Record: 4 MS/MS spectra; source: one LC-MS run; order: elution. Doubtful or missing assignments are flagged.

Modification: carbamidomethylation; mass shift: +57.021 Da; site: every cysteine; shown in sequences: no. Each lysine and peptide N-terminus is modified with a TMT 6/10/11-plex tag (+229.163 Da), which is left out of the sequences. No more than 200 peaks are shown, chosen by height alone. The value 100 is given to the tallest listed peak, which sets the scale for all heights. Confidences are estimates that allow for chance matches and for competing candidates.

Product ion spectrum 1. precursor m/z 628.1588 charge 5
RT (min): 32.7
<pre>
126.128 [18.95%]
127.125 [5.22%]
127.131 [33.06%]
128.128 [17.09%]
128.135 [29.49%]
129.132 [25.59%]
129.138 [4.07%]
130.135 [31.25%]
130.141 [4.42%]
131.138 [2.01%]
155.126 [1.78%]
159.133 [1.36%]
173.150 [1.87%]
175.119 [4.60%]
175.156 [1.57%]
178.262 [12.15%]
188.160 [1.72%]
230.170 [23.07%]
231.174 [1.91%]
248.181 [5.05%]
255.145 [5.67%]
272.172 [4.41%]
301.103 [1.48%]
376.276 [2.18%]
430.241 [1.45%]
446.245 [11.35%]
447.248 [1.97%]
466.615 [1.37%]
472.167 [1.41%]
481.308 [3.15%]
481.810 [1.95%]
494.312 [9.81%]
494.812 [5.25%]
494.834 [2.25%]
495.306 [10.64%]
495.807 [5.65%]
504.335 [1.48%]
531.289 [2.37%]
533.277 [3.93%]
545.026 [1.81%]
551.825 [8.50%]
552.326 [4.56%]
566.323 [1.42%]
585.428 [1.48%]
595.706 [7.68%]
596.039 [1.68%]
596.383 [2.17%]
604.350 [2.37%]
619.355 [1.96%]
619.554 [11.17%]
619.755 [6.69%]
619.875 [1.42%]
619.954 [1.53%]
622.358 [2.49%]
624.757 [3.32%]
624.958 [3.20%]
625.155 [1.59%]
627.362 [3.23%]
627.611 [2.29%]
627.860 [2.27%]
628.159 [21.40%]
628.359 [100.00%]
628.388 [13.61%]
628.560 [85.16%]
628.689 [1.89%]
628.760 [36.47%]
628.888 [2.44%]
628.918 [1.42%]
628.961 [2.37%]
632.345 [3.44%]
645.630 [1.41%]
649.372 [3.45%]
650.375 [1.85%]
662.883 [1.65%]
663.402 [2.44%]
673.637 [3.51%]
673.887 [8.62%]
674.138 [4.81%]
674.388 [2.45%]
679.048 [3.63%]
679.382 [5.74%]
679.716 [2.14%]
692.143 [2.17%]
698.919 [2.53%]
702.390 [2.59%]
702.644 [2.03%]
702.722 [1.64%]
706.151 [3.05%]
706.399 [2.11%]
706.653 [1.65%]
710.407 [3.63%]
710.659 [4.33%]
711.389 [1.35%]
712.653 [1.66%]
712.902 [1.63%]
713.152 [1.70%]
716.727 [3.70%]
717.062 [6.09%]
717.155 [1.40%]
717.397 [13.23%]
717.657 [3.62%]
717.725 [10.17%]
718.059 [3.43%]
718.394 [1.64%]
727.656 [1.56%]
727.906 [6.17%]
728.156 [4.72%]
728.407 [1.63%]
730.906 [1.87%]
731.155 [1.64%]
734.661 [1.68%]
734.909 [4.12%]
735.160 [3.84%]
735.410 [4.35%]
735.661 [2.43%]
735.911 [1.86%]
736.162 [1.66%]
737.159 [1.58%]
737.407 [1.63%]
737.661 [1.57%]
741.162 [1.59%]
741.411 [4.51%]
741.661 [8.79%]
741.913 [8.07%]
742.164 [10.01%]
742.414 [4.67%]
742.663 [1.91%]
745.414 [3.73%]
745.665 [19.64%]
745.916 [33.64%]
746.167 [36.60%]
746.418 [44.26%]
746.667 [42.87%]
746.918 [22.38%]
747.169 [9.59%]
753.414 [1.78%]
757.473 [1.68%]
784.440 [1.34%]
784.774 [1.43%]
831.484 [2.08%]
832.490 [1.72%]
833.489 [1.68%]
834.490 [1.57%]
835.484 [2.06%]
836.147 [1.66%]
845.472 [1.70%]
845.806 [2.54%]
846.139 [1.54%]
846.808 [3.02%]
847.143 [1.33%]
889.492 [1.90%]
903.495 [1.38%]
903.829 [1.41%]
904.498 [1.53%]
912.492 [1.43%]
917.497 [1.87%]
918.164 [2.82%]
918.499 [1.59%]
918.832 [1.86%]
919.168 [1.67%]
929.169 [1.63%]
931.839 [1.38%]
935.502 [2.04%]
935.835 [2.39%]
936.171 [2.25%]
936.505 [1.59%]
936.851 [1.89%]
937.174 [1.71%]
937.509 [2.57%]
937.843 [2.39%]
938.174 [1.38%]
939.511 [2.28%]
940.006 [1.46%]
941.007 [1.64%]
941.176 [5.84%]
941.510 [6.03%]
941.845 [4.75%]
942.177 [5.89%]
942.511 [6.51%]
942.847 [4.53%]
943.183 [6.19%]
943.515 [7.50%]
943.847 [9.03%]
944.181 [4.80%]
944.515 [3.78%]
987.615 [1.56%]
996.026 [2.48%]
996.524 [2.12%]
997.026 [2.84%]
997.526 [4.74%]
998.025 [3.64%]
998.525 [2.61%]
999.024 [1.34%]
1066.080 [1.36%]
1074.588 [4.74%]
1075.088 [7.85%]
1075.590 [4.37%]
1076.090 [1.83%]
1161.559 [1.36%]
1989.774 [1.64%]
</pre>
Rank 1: TDSVKPSSSSQKDDKVTGTPR
Posterior probability: 0.90
Bonds covered: 10 of 20
Labelled peaks:
- reporter, 127.13
- reporter, 130.14
- reporter, 128.14
- reporter, 129.13
- tag ion, 230.17
- precursor^5, 628.16
- reporter, 126.13
- reporter, 128.13
- b14^3, 717.40
- b2, 446.25
- b5^2, 495.31
- b14^3+i, 717.73
- y7^2, 494.31
- y8^2, 551.83
- y16^2+i, 1075.09
- y16^3+i, 717.06
- b13^3+i, 679.38
- y2-NH3, 255.15
- b5^2+i, 495.81
- y7^2+i, 494.81
- reporter, 127.13
- y16^2, 1074.59
- y1, 175.12
- y8^2+i, 552.33
- reporter, 130.14
- y2, 272.17
- y16^2+2i, 1075.59
- reporter, 129.14
- b3, 533.28
- y16^3, 716.73
- b13^3, 679.05
- b4, 632.35
- b14^3+2i, 718.06
- precursor-NH3^5, 624.76
- precursor-NH3^5+i, 624.96
- a4, 604.35
- y5, 531.29
- b13^3+2i, 679.72
- reporter, 131.14
- b2+i, 447.25
- tag ion+i, 231.17
- y16^2+3i, 1076.09
- b14^3+3i, 718.39
- precursor-NH3^5+2i, 625.16
- y7, 987.62
- y4, 430.24
- y16-NH3^2, 1066.08

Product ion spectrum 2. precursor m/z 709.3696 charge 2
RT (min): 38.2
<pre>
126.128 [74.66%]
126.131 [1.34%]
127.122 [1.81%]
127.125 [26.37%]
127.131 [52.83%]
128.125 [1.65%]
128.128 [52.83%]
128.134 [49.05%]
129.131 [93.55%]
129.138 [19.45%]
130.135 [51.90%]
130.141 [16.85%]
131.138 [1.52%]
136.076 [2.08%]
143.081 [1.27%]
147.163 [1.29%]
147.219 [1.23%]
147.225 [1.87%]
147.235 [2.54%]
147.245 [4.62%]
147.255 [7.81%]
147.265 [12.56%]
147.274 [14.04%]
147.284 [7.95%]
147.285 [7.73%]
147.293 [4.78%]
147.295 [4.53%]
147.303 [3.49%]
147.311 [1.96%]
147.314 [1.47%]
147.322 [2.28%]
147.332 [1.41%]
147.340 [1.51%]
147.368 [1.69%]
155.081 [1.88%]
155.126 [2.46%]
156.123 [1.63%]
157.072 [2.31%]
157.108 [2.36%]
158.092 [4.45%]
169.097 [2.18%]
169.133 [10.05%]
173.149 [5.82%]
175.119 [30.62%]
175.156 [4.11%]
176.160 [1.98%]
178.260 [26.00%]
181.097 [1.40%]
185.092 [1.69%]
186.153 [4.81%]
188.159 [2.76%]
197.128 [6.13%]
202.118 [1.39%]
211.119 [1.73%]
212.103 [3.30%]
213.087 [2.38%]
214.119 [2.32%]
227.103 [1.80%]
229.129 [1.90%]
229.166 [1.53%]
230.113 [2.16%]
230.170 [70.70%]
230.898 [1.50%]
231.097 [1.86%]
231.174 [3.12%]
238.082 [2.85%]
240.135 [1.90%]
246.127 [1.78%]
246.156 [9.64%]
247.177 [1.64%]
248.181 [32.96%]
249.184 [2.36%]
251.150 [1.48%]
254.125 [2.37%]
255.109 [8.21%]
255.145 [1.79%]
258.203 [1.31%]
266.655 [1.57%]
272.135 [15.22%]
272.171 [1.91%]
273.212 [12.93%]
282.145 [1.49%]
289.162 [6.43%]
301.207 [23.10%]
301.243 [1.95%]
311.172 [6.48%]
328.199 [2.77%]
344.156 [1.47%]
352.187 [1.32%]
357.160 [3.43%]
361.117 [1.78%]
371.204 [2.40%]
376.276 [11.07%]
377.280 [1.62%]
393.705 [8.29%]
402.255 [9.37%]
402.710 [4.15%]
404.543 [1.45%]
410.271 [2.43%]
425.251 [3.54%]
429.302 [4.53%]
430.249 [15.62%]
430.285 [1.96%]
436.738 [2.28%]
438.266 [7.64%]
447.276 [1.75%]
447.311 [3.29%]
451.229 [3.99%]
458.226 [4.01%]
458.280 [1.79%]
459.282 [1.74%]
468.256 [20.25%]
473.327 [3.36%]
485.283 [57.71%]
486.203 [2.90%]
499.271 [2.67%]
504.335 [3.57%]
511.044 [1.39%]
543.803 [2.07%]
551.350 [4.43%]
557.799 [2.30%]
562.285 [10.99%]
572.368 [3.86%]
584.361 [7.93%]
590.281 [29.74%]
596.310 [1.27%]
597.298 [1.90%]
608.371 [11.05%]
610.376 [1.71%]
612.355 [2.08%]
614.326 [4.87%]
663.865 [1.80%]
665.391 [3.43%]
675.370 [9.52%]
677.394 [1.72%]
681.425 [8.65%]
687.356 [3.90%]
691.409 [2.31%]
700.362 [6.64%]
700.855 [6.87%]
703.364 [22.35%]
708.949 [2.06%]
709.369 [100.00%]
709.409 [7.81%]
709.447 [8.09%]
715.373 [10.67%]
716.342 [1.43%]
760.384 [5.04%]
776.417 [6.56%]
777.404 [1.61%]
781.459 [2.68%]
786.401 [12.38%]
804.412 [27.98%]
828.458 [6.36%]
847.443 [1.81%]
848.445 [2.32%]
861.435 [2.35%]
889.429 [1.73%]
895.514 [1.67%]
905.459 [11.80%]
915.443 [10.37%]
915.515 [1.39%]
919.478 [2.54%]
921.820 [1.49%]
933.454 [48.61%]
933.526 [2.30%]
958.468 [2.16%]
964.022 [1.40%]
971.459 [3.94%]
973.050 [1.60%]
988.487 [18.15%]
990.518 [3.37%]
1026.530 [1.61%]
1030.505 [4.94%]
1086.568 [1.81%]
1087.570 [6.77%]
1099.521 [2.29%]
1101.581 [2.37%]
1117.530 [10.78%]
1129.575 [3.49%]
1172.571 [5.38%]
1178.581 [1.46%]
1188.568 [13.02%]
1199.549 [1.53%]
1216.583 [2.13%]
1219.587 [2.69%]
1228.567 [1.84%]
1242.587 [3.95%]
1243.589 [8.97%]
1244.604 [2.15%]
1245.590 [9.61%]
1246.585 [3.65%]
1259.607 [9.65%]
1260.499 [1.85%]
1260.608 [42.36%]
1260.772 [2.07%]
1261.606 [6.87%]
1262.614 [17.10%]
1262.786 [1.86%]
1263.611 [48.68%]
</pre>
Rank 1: ALDGIECASPR
Posterior probability: 0.45
Lower-ranked matches: none of these (0.55)
Labelled peaks:
- precursor^2, 709.37
- reporter, 129.13
- reporter, 126.13
- tag ion, 230.17
- reporter, 127.13
- reporter, 128.13
- reporter, 130.14
- reporter, 128.13
- y1, 175.12
- y5, 590.28
- reporter, 127.13
- b1, 301.21
- reporter, 129.14
- b7, 988.49
- reporter, 130.14
- y4, 430.25
- a1, 273.21
- y10, 1117.53
- b5-H2O, 681.43
- precursor-NH3^2, 700.86
- precursor-H2O^2, 700.36
- b6, 828.46
- y1-NH3, 158.09
- tag ion+i, 231.17
- y1-H2O, 157.11
- y10-H2O, 1099.52
- y2, 272.17
- reporter, 127.12
- y2-NH3, 255.15
- y8, 889.43
- reporter, 128.13
- reporter, 131.14
- reporter, 126.13

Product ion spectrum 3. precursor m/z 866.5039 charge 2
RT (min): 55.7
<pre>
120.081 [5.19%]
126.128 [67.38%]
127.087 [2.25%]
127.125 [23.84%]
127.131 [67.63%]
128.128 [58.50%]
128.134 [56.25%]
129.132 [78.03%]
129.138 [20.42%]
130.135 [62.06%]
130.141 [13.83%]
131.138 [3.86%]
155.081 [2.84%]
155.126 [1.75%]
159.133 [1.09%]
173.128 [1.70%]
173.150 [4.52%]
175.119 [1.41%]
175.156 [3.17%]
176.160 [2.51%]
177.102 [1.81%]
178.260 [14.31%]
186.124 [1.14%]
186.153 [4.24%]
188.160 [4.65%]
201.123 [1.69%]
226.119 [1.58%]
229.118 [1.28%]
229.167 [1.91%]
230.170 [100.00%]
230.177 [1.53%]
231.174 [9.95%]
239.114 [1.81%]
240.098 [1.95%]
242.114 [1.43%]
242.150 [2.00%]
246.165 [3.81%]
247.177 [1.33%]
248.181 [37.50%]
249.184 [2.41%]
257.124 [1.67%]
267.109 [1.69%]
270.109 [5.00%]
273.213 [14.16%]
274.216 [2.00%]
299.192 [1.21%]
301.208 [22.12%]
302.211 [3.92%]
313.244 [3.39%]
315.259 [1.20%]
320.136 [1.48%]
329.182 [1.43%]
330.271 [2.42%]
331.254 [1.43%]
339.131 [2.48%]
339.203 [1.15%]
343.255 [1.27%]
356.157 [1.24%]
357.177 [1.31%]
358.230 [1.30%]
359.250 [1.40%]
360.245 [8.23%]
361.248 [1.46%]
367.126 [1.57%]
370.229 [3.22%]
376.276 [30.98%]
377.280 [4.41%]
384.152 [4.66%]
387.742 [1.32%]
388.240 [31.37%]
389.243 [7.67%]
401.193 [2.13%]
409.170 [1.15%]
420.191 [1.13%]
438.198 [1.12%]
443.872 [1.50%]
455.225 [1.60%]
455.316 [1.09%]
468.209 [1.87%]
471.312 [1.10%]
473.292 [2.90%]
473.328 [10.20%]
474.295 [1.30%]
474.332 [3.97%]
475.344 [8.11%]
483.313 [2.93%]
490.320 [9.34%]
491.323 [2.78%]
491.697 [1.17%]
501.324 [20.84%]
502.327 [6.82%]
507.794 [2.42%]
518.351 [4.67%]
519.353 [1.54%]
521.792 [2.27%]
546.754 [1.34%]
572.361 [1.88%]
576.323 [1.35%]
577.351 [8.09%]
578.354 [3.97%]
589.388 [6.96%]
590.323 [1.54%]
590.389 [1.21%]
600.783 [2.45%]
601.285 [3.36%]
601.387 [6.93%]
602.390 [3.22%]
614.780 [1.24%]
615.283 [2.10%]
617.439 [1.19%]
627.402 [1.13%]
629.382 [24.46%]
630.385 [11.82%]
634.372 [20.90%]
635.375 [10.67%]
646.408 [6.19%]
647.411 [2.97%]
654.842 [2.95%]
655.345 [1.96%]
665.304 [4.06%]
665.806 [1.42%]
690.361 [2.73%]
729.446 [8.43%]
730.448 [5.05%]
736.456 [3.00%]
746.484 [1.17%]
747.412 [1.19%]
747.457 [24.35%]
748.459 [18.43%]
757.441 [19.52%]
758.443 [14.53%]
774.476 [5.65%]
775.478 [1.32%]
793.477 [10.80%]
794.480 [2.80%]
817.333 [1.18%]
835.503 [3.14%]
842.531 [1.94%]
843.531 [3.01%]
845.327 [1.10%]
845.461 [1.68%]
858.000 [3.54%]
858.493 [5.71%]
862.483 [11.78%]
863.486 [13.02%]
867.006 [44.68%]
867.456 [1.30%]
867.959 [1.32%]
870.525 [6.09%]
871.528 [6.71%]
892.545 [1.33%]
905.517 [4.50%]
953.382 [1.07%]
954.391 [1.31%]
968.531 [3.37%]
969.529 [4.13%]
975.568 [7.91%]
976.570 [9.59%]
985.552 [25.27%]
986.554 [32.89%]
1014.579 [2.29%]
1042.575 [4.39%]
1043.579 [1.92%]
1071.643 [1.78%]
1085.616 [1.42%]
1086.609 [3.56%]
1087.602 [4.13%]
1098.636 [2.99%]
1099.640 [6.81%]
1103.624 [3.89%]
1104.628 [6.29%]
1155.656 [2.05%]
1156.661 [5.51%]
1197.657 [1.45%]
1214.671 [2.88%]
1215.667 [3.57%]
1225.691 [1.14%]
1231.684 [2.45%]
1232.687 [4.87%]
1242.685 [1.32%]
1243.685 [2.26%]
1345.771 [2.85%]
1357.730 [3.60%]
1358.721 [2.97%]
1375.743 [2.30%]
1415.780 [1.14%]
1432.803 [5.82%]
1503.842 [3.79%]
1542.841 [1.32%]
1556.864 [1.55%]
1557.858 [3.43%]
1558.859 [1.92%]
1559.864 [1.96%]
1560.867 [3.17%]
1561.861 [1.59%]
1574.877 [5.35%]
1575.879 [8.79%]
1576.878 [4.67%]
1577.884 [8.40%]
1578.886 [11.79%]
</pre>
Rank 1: ASLQQLDLGSNK
Posterior probability: 0.99
Bonds covered: 11 of 11
Labelled peaks:
- tag ion, 230.17
- reporter, 129.13
- reporter, 127.13
- reporter, 126.13
- reporter, 130.14
- reporter, 128.13
- reporter, 128.13
- b2, 388.24
- y1, 376.28
- b7, 985.55
- b4, 629.38
- y5, 747.46
- reporter, 127.13
- b1, 301.21
- y4, 634.37
- b3, 501.32
- reporter, 129.14
- b5, 757.44
- y5+i, 748.46
- b5+i, 758.44
- a1, 273.21
- reporter, 130.14
- y6+i, 863.49
- b4+i, 630.39
- y6, 862.48
- y4+i, 635.38
- a3, 473.33
- tag ion+i, 231.17
- y7+i, 976.57
- y2, 490.32
- y5-H2O, 729.45
- a2, 360.25
- y3, 577.35
- y7, 975.57
- b2+i, 389.24
- a4, 601.39
- b3+i, 502.33
- b6+i, 871.53
- b6, 870.53
- y5-H2O+i, 730.45
- y1+i, 377.28
- b7-NH3+i, 969.53
- a3+i, 474.33
- y3+i, 578.35
- b1+i, 302.21
- y8, 1103.62
- reporter, 131.14
- y8-NH3, 1086.61
- b7-NH3, 968.53
- a4+i, 602.39
- b2-H2O, 370.23
- b8, 1098.64
- b3-H2O, 483.31
- y2-NH3, 473.29
- y2+i, 491.32
- y9, 1231.68
- b9, 1155.66
- int LQ, 242.15
- a1+i, 274.22
- a6, 842.53
- int SL-CO, 173.13
- int SL, 201.12
- y6-NH3, 845.46
- int QQ, 257.12
- a2+i, 361.25
- int SLQ, 329.18
- y8-H2O, 1085.62
- y1-NH3, 359.25
- b10, 1242.69
- int QLD, 357.18
- y2-NH3+i, 474.30
- int LD, 229.12

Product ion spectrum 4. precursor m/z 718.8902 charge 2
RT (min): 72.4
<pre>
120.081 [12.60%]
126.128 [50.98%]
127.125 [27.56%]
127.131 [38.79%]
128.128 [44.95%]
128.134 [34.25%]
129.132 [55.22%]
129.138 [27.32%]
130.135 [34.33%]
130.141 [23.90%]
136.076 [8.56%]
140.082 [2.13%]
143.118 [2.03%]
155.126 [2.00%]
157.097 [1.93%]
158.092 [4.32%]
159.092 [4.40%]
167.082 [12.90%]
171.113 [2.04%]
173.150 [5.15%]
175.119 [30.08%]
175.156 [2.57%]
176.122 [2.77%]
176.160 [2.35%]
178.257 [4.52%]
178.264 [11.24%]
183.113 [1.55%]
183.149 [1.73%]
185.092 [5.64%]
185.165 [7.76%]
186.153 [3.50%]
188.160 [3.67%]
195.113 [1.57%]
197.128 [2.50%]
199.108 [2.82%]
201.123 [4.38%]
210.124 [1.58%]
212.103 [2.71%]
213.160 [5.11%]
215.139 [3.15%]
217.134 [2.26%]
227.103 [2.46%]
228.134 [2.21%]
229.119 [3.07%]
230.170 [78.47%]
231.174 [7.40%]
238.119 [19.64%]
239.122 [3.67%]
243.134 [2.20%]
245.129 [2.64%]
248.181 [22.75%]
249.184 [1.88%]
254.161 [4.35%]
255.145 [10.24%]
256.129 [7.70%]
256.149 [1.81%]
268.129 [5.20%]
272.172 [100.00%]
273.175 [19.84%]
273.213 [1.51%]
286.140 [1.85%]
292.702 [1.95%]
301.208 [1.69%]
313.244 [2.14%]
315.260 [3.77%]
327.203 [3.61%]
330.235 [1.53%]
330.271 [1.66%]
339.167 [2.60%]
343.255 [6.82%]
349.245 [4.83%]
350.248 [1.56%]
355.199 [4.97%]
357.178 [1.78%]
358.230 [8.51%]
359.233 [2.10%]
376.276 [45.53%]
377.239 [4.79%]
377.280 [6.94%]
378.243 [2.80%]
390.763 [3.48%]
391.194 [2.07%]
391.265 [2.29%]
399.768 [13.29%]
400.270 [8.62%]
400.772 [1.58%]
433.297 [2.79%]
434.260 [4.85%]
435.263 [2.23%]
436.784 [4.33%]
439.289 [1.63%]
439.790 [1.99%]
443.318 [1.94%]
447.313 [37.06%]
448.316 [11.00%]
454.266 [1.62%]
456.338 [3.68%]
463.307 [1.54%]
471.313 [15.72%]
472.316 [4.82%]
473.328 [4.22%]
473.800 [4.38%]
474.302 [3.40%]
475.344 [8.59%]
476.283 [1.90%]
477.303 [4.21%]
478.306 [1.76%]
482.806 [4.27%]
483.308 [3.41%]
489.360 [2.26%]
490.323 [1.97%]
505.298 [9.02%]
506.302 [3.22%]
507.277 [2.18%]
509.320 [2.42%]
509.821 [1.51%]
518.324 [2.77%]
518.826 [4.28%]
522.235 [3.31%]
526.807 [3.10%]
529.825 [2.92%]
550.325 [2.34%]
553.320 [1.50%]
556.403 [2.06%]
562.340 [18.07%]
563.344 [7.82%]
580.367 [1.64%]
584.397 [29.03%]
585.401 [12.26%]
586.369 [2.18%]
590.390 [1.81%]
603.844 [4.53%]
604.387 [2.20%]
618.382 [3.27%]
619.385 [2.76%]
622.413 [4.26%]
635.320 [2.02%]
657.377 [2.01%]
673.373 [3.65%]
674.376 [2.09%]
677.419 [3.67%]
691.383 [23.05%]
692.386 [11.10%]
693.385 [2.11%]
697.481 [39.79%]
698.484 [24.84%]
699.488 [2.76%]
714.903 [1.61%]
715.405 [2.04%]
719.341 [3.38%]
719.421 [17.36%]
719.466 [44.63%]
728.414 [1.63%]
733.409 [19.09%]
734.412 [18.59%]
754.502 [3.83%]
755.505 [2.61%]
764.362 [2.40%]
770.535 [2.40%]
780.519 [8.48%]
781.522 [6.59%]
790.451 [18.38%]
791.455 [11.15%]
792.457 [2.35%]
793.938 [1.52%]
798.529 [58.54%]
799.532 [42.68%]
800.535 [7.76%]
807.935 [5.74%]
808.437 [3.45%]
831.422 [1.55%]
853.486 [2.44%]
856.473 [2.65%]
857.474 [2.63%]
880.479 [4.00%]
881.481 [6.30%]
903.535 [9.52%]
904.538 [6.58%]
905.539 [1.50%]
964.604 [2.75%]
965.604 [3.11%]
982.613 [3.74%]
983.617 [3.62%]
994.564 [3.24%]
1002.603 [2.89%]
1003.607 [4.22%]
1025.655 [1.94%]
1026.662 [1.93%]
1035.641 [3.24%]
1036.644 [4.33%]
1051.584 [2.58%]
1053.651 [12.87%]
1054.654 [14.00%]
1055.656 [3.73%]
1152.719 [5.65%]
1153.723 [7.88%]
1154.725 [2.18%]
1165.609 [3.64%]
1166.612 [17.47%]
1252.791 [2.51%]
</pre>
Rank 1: FGALDFLGDPR
Posterior probability: 0.99
Bonds covered: 8 of 10
Labelled peaks:
- y2, 272.17
- tag ion, 230.17
- reporter, 129.13
- reporter, 126.13
- reporter, 128.13
- reporter, 127.13
- reporter, 130.14
- reporter, 128.13
- y1, 175.12
- reporter, 127.13
- reporter, 129.14
- reporter, 130.14
- y2+i, 273.18
- b5, 733.41
- imm F, 120.08
- y2-NH3, 255.15
- b3, 505.30
- tag ion+i, 231.17
- b2, 434.26
- a1, 349.25
- b1, 377.24
- y2-H2O, 254.16
- y1-NH3, 158.09
- a3, 477.30
- b6, 880.48
- b9, 1165.61
- b4, 618.38
- b3+i, 506.30
- y1+i, 176.12
- b2+i, 435.26
- b5-H2O, 715.41
- int LGD, 286.14
- a4, 590.39
- y2-NH3+i, 256.15
- int GALD, 357.18
- a3+i, 478.31
- a1+i, 350.25
Likely also present: QLLLTPSAVVIVEDAK/3 at m/z 718.78, with y1 376.28, y2 447.31, b2 471.31, y3 562.34, b3 584.40, y4 691.38, b4 697.48, y5 790.45, b5 798.53, y6 903.54, b7 982.61, y7 1002.60, b8 1053.65, b9 1152.72

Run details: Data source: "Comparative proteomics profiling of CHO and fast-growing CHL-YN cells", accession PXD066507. The sample is from Cricetulus griseus. Sample details: tmt channels: CHO-K1-IgG cells, CHL-YN-IgG cells, lung tissue (triplicates); fraction: 12. Enzyme: trypsin. Setup: Orbitrap Fusion Lumos, HCD.